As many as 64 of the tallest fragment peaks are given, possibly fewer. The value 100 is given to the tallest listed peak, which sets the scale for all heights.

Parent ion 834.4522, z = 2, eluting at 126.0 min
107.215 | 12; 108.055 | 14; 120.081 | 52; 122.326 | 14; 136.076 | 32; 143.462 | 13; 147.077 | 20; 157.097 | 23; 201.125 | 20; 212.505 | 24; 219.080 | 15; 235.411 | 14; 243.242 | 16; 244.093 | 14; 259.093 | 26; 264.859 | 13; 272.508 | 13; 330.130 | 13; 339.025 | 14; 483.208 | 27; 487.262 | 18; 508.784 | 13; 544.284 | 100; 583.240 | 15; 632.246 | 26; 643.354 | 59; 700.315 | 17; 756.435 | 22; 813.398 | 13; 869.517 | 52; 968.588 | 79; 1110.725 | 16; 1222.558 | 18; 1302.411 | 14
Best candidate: GVEEADVVLLVGTNPR
Confidence: 90%
Not ruled out: none
Molecular formula: C72H122N20O25
Theoretical neutral mass: 1666.8890 Da
Mass error: +0.5 ppm
Intensity explained: 50%
Backbone bonds with an ion: 7 of 15
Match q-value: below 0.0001
From protein: NADH-ubiquinone oxidoreductase 75 kDa subunit, mitochondrial (NDUFS1, P28331)
Matched peaks: y5 (544.284), y9 (968.588), y6 (643.354), y8 (869.517), int. EE (259.093), b2 (157.097), y7 (756.435), y4 (487.262), b7 (700.315), b6-H2O (583.240), int. EEA (330.130)

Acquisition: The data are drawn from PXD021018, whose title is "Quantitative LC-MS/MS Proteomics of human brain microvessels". The sample is from Homo sapiens. Proteolytic enzyme: trypsin. The peptide ions were fragmented by HCD; the mass spectrometer was Q Exactive HF.